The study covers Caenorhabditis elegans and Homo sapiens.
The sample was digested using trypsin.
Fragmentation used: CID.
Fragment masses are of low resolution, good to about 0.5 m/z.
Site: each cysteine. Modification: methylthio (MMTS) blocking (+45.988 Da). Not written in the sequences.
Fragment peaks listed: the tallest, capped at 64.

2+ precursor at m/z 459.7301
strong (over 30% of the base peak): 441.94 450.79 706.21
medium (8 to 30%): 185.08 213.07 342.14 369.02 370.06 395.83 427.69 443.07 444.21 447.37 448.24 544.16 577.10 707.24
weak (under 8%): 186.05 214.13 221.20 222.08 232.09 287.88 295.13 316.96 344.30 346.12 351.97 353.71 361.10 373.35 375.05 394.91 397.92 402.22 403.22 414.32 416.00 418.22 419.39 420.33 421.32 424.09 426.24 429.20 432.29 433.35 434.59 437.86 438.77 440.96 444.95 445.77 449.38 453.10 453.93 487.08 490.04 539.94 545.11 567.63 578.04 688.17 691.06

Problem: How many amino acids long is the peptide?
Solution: It has 8 residues.

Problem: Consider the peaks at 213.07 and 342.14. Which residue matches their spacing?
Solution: The separation is 129.07, consistent with glutamate (E) at residue mass 129.04.

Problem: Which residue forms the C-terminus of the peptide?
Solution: Residue: arginine (R).

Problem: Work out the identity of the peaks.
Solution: a2 = 185.08; b2 = 213.07; y2 = 232.09; b3 = 342.14; y3 = 361.10; b4 = 429.20; prec-H2O^2 = 450.79; y5 = 577.10; y5+i = 578.04; y6 = 706.21; y6+i = 707.24

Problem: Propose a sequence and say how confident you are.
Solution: LVESEEGR (high); or VLESEEGR (very low)
The evidence is split between these peptides.